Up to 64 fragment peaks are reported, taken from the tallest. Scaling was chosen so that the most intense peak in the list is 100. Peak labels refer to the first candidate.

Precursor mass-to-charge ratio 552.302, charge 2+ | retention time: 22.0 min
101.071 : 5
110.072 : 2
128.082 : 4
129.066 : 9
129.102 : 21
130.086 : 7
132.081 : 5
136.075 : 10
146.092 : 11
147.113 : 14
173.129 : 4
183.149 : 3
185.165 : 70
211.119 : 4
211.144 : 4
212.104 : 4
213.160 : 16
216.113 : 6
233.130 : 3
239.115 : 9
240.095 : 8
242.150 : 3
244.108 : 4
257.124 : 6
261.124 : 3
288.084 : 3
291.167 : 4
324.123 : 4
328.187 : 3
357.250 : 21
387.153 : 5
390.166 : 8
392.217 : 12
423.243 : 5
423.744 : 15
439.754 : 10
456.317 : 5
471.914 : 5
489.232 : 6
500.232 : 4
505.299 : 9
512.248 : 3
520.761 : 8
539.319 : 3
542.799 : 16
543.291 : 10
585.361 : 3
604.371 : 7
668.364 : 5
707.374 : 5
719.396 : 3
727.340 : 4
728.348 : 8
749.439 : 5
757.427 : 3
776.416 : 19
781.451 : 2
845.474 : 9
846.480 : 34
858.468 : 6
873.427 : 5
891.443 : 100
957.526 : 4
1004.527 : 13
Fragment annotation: y1-H2O+ (129.10) | y1-NH3+ (130.09) | y1+ (147.11) | a2+ (185.17) | b2+ (213.16) | internal N[Deamidated]GD (288.08) | y3+ (291.17) | b3+ (328.19) | internal N[Deamidated]GDV (387.15) | y4+ (392.22) | b5+ (500.23) | y5+ (505.30) | prec-H2O++ (543.29) | y6+ (604.37) | y7+ (719.40) | y8+ (776.42) | y9-H2O+ (873.43) | y9+ (891.44) | y10+ (1004.53)
Assignment: VIN[Deamidated]GDVLTGSK
Reliability: confident, 99%
Elemental formula: C47H82N12O18
Calculated mass: 1102.5870 Da
Backbone bonds with an ion: 9 of 10
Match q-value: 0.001
Species: Cellulophaga lytica
Observed mass: 1102.589 Da
Residues whose order the peaks leave open: G9-S10

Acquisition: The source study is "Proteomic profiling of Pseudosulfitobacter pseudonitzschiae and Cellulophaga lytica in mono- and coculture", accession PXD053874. The study's record names Cellulophaga lytica and Pseudosulfitobacter pseudonitzschiae. Peptides were produced with trypsin as the protease. Fragment spectra were generated by HCD and measured on Orbitrap Exploris 480.